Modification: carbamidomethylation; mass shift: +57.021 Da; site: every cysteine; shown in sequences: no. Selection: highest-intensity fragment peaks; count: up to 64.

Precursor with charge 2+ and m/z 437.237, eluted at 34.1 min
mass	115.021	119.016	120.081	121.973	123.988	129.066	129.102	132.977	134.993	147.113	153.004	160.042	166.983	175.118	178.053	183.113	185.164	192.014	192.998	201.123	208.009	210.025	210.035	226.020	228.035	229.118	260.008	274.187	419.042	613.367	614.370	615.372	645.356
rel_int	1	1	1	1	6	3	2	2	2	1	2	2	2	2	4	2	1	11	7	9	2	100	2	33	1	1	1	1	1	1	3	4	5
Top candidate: unassigned
Neutral mass: 872.459 Da

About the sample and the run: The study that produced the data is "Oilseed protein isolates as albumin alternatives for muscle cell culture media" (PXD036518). Conditions of this sample: organism: Glycine max; material: soybean protein isolate; extract: alkaline extraction, acid precipitation, soluble at pH 7.2, ultrafiltration 3 kDa. Digested with trypsin. MS2 spectra: HCD, acquired on Orbitrap Exploris 480.